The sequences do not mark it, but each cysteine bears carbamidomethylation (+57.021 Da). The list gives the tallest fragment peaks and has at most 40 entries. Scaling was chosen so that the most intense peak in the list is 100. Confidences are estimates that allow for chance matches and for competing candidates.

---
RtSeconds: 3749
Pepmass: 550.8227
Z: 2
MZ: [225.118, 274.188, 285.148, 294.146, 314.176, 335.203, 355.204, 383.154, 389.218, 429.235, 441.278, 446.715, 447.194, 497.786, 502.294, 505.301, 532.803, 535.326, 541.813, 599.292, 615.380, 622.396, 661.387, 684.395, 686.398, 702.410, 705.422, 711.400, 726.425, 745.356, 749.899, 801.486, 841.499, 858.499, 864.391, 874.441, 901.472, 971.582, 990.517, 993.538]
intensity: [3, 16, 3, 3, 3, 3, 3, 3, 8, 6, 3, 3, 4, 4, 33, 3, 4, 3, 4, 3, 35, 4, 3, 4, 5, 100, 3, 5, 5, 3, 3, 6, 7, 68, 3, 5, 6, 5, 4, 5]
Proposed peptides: {"ELGVSIIDVR": "near certain, 99%"}
Modifications: none; Chemical formula: C48H85N13O16; Error: +6.5 ppm; Explained intensity: 73%; Bond coverage: 8 of 9; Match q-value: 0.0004; Neutral mass: 1099.631 Da
What each peak is:
702.41 → y6
858.50 → y8
615.38 → y5
502.29 → y4
274.19 → y2
389.22 → y3
429.24 → internal SIID
801.49 → y7
971.58 → y9
684.40 → y6-H2O
541.81 → parent-H2O++
225.12 → b2-H2O

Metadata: Enzyme: trypsin. MS/MS acquired on timsTOF Pro.